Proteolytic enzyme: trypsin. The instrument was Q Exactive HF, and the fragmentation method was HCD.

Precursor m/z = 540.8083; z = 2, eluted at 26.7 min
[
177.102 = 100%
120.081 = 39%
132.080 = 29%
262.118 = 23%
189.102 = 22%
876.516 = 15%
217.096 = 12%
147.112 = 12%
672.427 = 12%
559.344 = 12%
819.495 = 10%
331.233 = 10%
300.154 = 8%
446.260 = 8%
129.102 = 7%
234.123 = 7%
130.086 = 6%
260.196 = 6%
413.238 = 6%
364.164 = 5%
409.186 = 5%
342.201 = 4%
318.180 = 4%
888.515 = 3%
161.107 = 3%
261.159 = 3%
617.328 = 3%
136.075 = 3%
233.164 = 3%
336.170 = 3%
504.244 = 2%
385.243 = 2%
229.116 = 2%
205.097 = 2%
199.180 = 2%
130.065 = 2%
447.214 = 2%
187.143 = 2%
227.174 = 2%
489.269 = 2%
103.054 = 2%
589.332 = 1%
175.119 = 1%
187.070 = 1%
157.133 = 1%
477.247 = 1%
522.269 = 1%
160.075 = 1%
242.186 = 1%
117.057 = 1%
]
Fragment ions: 147.112 y1+, 260.196 y2+, 331.233 y3+, 446.260 y4+, 559.344 y5+, 672.427 y6+, 819.495 y7+, 876.516 y8+, 205.097 b1+, 262.118 b2+, 409.186 b3+, 522.269 b4+, 129.102 y1-H2O+, 130.086 y1-NH3+, 242.186 y2-H2O+, 177.102 a1+, 234.123 a2+, 187.070 int. DA, 199.180 int. LL-CO, 227.174 int. LL, 229.116 int. LD, 233.164 int. FL-CO, 261.159 int. FL, 300.154 int. LDA, 318.180 int. GFL, 342.201 int. LLD, 413.238 int. LLDA, 489.269 int. FLLD, 120.081 F immonium
Best candidate: [Carbamidomethyl]-FGFLLDALK
Assignment confidence: strong, 85%
Modifications: carbamidomethylation on the N-terminus
Formula: C53H81N11O13
Theoretical neutral mass: 1079.6015 Da
Mass error: +0.5 ppm
Intensity explained: 75%
Cleavages seen: 8 of 8
Observed mass: 1079.602 Da
Stretches of unproven order: none